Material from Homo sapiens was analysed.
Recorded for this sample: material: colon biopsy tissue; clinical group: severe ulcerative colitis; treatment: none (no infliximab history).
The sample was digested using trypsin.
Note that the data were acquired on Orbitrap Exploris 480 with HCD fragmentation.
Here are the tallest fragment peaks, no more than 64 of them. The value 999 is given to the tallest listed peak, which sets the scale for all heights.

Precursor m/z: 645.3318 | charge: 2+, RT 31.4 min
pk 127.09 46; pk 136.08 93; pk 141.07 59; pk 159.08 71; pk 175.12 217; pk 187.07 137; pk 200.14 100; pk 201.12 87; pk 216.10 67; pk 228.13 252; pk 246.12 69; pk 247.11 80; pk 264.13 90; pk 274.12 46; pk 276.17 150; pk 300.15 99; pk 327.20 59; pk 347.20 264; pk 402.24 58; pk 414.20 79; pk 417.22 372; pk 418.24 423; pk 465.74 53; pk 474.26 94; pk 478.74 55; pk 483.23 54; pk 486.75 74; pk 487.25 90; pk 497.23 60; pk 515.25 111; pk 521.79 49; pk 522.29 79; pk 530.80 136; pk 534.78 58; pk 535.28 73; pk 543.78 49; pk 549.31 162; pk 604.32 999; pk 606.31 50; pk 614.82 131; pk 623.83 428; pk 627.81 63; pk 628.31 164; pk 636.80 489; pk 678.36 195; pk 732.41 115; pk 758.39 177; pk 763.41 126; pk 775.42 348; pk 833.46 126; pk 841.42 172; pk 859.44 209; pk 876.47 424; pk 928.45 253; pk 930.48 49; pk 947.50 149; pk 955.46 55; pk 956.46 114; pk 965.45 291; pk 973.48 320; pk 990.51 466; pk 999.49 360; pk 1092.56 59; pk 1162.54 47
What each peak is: y1 (175.12), y2 (276.17), y3 (347.20), y4 (418.24), y5 (604.32), y6 (775.42), y7 (876.47), y8 (990.51), b2 (187.07), b3 (300.15), b4 (414.20), b5 (515.25), y6-NH3 (758.39), y7-NH3 (859.44), y8-NH3 (973.48), y8-H2O^2+ (486.75), y8-NH3^2+ (487.25), y9-NH3^2+ (543.78), b5-H2O (497.23), a2 (159.08), int. IN-CO (200.14), int. NT (216.10), int. IN (228.13)
Matches:
- ADINTK[+43.0058]WAATR | 90%
Modified residues: carbamylation on K6; Chemical formula: C55H88N18O18; Backbone bonds with an ion: 9 of 10; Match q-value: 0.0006; Source protein: Large ribosomal subunit protein eL14 (RPL14, P50914); Residues: 80-90; Organism: Homo sapiens; Order not shown by the fragments: A1-D2